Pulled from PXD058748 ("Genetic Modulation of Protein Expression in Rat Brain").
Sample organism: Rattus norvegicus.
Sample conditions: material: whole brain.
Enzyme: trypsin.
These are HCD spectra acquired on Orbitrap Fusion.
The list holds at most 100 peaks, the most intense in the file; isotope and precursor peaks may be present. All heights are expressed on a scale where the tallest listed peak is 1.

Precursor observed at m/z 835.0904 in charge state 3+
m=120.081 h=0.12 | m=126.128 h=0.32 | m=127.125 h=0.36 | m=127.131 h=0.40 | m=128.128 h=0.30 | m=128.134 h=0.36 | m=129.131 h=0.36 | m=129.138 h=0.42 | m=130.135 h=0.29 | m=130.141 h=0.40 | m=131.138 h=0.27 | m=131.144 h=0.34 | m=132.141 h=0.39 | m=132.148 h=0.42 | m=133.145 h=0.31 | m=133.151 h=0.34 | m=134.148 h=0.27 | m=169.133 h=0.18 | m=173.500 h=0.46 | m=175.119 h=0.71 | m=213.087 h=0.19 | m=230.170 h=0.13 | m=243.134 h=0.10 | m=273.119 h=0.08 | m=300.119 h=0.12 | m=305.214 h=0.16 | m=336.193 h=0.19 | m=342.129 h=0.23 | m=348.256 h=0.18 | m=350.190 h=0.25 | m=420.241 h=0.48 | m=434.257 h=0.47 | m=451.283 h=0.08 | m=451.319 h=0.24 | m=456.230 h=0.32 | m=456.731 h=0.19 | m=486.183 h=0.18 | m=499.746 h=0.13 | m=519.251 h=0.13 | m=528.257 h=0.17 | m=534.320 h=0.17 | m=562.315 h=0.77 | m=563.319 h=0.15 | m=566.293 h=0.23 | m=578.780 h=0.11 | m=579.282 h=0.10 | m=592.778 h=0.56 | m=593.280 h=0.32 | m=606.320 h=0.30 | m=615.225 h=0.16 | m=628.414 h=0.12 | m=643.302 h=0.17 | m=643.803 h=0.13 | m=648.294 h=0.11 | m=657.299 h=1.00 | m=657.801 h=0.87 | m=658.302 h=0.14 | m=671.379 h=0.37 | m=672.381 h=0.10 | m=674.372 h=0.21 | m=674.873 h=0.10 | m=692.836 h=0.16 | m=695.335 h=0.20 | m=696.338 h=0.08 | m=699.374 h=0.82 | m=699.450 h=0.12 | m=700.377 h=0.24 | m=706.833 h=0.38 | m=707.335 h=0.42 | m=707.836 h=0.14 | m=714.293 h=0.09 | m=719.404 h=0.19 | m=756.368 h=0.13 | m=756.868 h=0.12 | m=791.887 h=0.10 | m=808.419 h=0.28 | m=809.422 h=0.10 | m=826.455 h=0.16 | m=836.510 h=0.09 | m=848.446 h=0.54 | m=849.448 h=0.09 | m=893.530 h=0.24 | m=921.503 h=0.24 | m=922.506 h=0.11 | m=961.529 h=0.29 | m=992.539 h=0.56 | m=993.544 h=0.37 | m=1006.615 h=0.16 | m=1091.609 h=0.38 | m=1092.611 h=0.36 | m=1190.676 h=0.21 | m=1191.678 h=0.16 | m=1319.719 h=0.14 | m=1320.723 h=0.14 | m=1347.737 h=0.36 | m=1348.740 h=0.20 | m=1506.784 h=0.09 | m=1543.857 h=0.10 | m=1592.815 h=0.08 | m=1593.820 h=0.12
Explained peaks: y1+ = 175.119, y4+ = 566.293, y5+ = 695.335, y6+ = 808.419, y7+ = 921.503, y8+ = 992.539, y9+ = 1091.609, y10+ = 1190.676, y11+ = 1319.719, y14+ = 1592.815, b1+ = 434.257, b2+ = 562.315, b3+ = 699.374, b3++ = 350.190, b5++ = 456.230, b6++ = 499.746, b7++ = 528.257, b8++ = 592.778, b9++ = 657.299, b10++ = 706.833, b11++ = 756.368, b12++ = 791.887, y2-NH3+ = 273.119, b7-H2O++ = 519.251, b9-H2O++ = 648.294, a2+ = 534.320, a3+ = 671.379, PD internal = 213.087, LE internal = 243.134, PDS internal = 300.119, PDSGE internal = 486.183, PDSGEE internal = 615.225, intact tag = 305.214, reporter ion = 126.128, reporter ion = 127.125, reporter ion = 127.131, reporter ion = 128.128, reporter ion = 128.134, reporter ion = 129.131, reporter ion = 129.138, reporter ion = 130.135, reporter ion = 130.141, reporter ion = 131.138, reporter ion = 131.144, reporter ion = 132.141, reporter ion = 132.148, reporter ion = 133.145, reporter ion = 133.151, reporter ion = 134.148, b5++ M+1 = 456.731, b2+ M+1 = 563.319, b8++ M+1 = 593.280, b9++ M+1 = 657.801, b9++ M+2 = 658.302, a3+ M+1 = 672.381, y5+ M+1 = 696.338, b3+ M+1 = 700.377, b10++ M+1 = 707.335, b10++ M+2 = 707.836, b11++ M+1 = 756.868, y6+ M+1 = 809.422, y7+ M+1 = 922.506, y8+ M+1 = 993.544, y9+ M+1 = 1092.611, y10+ M+1 = 1191.678, y11+ M+1 = 1320.723, y14+ M+1 = 1593.820
Candidate peptides: {"[+304.2071]-EQHPDSGEEVVALLEYLDR": "confident, 99%"}
Mods: a TMTpro tag on the N-terminus
Theoretical neutral mass: 2502.2563 Da
Precursor error: -2.8 ppm
Backbone bonds with an ion: 15 of 18
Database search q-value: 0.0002
Precursor neutral mass: 2502.249 Da
Stretches of unproven order: P4-D5, Y16-D18